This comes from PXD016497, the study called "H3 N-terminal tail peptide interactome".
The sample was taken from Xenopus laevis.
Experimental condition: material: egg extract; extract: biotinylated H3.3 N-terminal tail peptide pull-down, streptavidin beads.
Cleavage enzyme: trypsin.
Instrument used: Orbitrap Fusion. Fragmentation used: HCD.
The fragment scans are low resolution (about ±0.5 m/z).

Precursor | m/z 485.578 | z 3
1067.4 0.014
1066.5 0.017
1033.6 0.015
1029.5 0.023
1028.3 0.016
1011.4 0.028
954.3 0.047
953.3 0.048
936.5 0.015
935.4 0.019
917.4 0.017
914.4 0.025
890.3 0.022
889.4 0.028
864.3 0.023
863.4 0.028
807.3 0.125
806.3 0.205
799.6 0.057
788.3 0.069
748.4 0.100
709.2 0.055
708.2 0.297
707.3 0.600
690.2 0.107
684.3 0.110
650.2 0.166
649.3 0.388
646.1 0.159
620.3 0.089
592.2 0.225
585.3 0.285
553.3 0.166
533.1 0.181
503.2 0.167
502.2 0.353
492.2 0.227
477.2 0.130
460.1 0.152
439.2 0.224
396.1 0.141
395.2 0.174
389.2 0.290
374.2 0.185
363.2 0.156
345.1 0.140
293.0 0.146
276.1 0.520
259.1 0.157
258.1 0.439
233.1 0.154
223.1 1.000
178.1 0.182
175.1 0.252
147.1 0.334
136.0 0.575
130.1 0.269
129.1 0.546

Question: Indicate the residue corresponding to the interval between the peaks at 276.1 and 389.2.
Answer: With a residue mass of 113.1, leucine or isoleucine (L/I) matches the gap of 113.1.

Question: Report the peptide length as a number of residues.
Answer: 12 residues long.

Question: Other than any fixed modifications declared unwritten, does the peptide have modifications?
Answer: Yes, it carries oxidation on M8.

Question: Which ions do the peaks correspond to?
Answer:
129.1	y1-18
147.1	y1
258.1	y2-18
276.1	y2
345.1	b6-18^2+ or b3-18
363.2	b3
389.2	y3
395.2	b7-17^2+ or b7-18^2+
460.1	b4-17
477.2	b4 or b8^2+
502.2	y4
592.2	b5
620.3	y10^2+
649.3	y5
650.2	y5 isotope
707.3	b6
708.2	b6 isotope
748.4	y6
788.3	b7-18
806.3	b7
807.3	b7 isotope
863.4	y7
935.4	b8-18
953.3	b8
1066.5	b9
1067.4	b9 isotope

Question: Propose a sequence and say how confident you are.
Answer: KSFNDDVM[+15.9949]LIEK - 99%

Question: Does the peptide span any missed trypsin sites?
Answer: missed=1; after K1.

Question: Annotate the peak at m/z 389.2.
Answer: The ion y3 gives the peak at m/z 389.2; it corresponds to the last 3 residues (IEK), charge 1+.

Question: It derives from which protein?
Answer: Methylcrotonoyl-CoA carboxylase subunit alpha, mitochondrial (mccc1.S, Q6GMB7), residues 231 to 242; number of other genes with the same peptide: 1.